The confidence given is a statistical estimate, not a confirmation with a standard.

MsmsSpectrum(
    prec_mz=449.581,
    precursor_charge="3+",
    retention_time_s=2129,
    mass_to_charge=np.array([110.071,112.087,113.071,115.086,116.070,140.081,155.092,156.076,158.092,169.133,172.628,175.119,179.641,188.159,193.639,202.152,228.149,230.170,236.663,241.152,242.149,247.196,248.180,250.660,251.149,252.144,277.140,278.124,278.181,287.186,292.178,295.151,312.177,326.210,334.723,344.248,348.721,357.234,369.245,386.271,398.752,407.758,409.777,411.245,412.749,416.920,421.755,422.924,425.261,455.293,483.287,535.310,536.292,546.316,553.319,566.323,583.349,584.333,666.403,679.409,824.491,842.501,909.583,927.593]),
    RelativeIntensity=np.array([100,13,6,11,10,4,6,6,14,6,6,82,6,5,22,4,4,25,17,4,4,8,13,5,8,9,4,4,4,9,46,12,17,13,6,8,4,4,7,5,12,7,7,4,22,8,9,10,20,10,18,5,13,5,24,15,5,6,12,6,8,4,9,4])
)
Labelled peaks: immonium H = 110.071; immonium R-NH3 = 112.087; y1-NH3 = 158.092; y1 = 175.119; b1^2 = 193.639; tag ion = 230.170; b2-NH3^2 = 242.149; b2^2 = 250.660; internal-LH = 251.149; b3-H3PO4^2 = 292.178; y2-NH3 = 295.151; y2 = 312.177; b4-H3PO4^2 = 348.721; b1 = 386.271; b5-H3PO4^2 = 412.749; precursor-H3PO4^3 = 416.920; y3 = 425.261; b2-NH3 = 483.287; y4-H2O = 535.310; y4-NH3 = 536.292; y4 = 553.319; b3-H3PO4 = 583.349; y5 = 666.403; b5-H3PO4 = 824.491
Candidate: (tmt)-RNT(ph)LQLHR [high]
PTMs: a TMT 6/10/11-plex tag on the N-terminus and phosphorylation on T3
Molecular formula: C51[13C]4H97N19[15N]O17P
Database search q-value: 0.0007
Source protein: Large ribosomal subunit protein eL15 (RPL15, P61313)
Observed mass: 1345.721 Da
Residues whose order the peaks leave open: none

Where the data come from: The sample under study is from Homo sapiens. The sample: strain: KKU-213; material: biliary tract cancer cells; extract: IMAC phosphopeptide enrichment. The proteins were cleaved with trypsin. Measurements were performed with Q Exactive as the instrument.